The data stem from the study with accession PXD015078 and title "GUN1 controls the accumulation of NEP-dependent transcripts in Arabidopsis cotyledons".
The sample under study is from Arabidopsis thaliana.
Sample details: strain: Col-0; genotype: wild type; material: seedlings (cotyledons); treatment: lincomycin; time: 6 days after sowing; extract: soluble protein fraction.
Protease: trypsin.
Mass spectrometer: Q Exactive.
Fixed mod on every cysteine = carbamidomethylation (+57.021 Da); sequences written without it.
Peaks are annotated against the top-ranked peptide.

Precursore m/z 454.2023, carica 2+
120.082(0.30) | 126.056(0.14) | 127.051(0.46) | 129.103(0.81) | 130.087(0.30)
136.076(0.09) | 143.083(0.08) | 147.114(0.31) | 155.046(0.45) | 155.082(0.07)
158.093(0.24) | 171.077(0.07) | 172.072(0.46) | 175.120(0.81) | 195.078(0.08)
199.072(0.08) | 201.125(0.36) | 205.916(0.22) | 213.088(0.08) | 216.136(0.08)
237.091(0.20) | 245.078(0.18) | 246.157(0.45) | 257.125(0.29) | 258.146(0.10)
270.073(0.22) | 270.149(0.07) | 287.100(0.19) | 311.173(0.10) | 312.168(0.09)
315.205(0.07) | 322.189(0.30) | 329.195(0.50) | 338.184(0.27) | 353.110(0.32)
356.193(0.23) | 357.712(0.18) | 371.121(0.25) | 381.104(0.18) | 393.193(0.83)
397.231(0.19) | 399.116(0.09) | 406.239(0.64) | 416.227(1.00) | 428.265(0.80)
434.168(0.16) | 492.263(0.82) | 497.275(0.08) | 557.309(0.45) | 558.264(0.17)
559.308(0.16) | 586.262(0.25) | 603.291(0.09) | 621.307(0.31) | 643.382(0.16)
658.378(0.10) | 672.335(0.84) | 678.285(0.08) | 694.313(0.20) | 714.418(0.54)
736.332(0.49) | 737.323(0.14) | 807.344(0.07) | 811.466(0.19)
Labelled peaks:
- y1 +R, 175.120
- y2 +A, 246.157
- y3 +M(ox), 393.193
- y4 +V, 492.263
- y5 +E, 621.307
- y6 +D, 736.332
- b2 +GN, 172.072
- b3 +D, 287.100
- y1-NH3, 158.093
- y3-CH4SO, 329.195
- y4-CH4SO, 428.265
- y5-CH4SO, 557.309
- y5-H2O, 603.291
- y6-CH4SO, 672.335
- b2-NH3, 155.046
- b3-NH3, 270.073
- b4-NH3, 399.116
What it could be:
- GNDEVM(ox)AR: confident
Chemical formula: C34H58N12O15S; Mass error: +3.9 ppm; Intensity explained: 43%; Backbone bonds with an ion: 6 of 7; Observed mass: 906.390 Da; Stretches of unproven order: G1-N2